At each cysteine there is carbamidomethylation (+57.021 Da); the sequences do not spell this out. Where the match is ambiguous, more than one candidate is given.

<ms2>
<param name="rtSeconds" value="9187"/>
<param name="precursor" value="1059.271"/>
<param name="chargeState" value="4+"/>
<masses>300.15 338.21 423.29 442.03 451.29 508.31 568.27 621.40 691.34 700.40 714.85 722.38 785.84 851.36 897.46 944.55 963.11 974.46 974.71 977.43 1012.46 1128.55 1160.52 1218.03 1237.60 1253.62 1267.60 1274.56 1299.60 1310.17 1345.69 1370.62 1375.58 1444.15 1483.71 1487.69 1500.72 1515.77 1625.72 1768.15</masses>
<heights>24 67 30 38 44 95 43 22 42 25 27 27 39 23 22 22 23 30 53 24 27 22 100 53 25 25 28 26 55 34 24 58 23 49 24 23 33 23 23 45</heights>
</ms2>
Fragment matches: 1375.58 -> y10, 1012.46 -> y16++, 1160.52 -> y19++ +PAQ, 1218.03 -> y20++ +D, 1444.15 -> y24++, 963.11 -> y24+++, 338.21 -> b3 +[-17.0265]-QIL, 451.29 -> b4 +L, 508.31 -> b5 +G, 621.40 -> b6 +I, 423.29 -> a4, 568.27 -> internal PNIQD
Putative peptide: [-17.0265]-QILLGIQELLNEPNIQDPAQAEAYTIFCQDRTEYEK
Est. probability: 90%
Mods: cyclisation to pyroglutamate on the N-terminus
Calculated mass: 4233.0576 Da
Share of listed intensity explained: 40%
Bonds covered: 9 of 35
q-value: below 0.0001
Species: Sparus aurata

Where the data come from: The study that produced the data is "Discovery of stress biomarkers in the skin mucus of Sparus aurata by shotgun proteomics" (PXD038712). The sample is from Sparus aurata. Experimental condition: material: skin mucus; treatment: hypoxia. enzyme=trypsin. Data were collected on Q Exactive.